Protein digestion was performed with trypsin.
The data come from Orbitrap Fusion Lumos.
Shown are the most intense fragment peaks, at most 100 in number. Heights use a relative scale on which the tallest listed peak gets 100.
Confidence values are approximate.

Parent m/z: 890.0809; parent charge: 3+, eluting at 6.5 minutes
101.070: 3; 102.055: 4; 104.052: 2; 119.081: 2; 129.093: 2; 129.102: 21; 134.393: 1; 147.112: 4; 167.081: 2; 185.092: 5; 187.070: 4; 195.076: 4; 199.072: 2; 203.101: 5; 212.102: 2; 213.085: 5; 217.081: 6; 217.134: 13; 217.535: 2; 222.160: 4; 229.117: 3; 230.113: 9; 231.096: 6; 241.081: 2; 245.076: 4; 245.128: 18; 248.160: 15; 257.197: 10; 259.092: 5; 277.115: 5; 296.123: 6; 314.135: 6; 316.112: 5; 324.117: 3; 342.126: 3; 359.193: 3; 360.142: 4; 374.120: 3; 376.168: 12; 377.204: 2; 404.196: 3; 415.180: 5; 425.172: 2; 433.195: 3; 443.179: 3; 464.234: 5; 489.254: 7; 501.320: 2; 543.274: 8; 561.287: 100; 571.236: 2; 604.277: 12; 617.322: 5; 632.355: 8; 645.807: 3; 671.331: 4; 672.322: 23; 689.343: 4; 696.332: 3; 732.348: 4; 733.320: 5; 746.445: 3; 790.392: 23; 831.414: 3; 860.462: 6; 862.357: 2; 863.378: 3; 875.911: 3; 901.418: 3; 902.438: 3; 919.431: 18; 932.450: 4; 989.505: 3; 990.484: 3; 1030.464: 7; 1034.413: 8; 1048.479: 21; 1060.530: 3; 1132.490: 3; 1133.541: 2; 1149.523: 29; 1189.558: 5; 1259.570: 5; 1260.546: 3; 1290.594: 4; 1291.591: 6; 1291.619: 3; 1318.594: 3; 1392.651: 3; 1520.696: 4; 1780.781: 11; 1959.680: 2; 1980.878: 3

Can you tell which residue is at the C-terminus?
K (lysine).

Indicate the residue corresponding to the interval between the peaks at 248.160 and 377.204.
The spacing comes out at 129.044. That corresponds to glutamate (E), residue mass 129.043.

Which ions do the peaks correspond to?
147.11 y1, 248.16 y2, 377.20 y3, 464.23 y4, 561.29 y5, 689.34 y6, 790.39 y7, 919.43 y8, 1048.48 y9, 1149.52 y10, 257.20 b2, 129.10 b2++, 501.32 b4, 632.36 b5, 860.46 b7, 989.51 b8, 1290.59 b11, 645.81 b11++, 696.33 b12++, 359.19 y3-H2O, 543.27 y5-H2O, 671.33 y6-H2O, 672.32 y6-NH3, 901.42 y8-H2O, 1030.46 y9-H2O, 1132.49 y10-NH3, 1259.57 y11-H2O, 1260.55 y11-NH3, 167.08 internal PS-H2O, 185.09 internal PS, 187.07 internal EG, 199.07 internal DT-H2O, 203.10 internal TE-CO, 212.10 internal TQ-H2O, 213.09 internal TE-H2O, 217.08 internal DT, 217.13 internal PF-CO, 229.12 internal LD, 230.11 internal TQ, 231.10 internal TE, 241.08 internal EE-H2O, 245.08 internal DE, 245.13 internal PF, 259.09 internal EE, 296.12 internal PSE-H2O, 314.14 internal PSE, 316.11 internal EEG, 342.13 internal TEE-H2O, 360.14 internal TEE, 374.12 internal DEE, 376.17 internal PFM, 415.18 internal PSET, 489.25 internal PFML, 604.28 internal PFMLD, 733.32 internal PFMLDE, 101.07 imm Q, 102.06 imm E, 104.05 imm M, 1291.59 b11 isotope

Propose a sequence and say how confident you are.
KKPFMLDEEGDTQTEETQPSETK [99%]

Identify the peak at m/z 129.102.
m/z 129.102 = b2++; the first 2 residues (KK), charge 2+.

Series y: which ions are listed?
y1, y2, y3, y4, y5, y6, y7, y8, y9 and y10.

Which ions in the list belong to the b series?
b2, b4, b5, b7, b8, b11 and b12.